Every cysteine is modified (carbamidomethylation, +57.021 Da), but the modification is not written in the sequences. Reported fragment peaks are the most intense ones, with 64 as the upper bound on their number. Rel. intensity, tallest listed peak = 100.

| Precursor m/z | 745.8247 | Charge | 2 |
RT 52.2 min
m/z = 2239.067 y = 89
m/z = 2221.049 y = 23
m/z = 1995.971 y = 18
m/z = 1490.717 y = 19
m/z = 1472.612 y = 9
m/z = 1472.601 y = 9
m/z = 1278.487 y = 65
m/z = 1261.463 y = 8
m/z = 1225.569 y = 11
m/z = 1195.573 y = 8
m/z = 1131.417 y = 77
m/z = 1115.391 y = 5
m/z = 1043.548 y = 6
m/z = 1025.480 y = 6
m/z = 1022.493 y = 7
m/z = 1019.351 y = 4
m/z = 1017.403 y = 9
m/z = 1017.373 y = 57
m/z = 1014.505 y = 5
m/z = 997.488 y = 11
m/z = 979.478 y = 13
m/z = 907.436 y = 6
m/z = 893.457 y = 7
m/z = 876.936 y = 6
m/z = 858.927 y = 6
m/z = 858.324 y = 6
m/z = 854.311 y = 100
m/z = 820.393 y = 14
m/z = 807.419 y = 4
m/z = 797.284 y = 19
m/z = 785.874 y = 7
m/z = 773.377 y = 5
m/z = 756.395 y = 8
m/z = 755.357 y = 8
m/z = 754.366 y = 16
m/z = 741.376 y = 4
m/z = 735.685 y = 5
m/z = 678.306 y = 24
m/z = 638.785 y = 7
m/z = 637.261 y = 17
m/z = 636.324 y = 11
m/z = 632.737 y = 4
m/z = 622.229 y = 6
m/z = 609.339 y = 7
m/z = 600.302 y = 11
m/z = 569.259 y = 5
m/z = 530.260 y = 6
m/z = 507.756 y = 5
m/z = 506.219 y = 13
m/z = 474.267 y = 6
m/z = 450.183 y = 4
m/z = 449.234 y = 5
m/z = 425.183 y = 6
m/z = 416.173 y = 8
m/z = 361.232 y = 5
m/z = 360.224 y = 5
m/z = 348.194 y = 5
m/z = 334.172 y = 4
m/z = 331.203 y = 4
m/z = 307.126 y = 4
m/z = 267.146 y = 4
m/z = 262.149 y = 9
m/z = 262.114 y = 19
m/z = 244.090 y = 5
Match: VIFNYGCMEDSR
Probability: 99%
Modified residues: only the fixed ones
Formula: C63H95N17O21S2
Calculated mass: 1489.6330 Da
Mass error: +1.2 ppm
Neutral mass: 1489.635 Da
Residues the ladder does not order: V1-I2, E9-D10, S11-R12
Ion assignments: 262.149: y2+, 506.219: y4+, 637.261: y5+, 797.284: y6+, 854.311: y7+, 1017.373: y8+, 1131.417: y9+, 1278.487: y10+, 360.224: b3+, 474.267: b4+, 1261.463: y10-NH3+, 425.183: int. FNY

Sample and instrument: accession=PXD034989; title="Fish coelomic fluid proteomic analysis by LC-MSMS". Proteins were subjected to digestion with trypsin. The experiment used timsTOF Pro as its mass spectrometer.